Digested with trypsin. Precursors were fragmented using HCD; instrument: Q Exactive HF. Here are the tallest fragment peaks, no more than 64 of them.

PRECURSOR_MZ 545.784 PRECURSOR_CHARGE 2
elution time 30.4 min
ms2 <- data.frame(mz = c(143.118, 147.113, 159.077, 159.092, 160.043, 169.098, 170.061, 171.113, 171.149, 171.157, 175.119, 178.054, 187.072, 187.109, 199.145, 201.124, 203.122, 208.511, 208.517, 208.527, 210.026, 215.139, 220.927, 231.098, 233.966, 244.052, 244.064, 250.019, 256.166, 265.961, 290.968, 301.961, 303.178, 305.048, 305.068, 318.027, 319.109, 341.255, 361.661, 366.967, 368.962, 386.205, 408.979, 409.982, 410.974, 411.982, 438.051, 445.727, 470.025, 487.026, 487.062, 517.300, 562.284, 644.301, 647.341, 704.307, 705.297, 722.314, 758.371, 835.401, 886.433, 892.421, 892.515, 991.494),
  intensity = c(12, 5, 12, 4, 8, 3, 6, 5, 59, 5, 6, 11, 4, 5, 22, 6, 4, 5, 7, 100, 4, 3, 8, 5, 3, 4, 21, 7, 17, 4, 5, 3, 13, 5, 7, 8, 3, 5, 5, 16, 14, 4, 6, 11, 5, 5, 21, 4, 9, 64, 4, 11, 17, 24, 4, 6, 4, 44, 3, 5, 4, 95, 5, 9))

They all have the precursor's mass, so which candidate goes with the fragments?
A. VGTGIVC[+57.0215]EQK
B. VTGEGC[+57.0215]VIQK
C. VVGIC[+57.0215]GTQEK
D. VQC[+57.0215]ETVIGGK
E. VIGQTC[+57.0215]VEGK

C (VVGIC[+57.0215]GTQEK). The matched b and y ions number 2 for A, 4 for B, 9 for C, 2 for D and 2 for E.

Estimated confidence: 0.99
Identified fragments: 892.421 is y8 | 171.149 is a2 | 722.314 is y6 | 199.145 is b2 | 256.166 is b3 | 562.284 is y5 | 991.494 is y9 | 704.307 is y6-H2O | 835.401 is y7 | 361.661 is y6++ | 147.113 is y1 | 386.205 is y3-H2O | 319.109 is int C[+57.0215]GT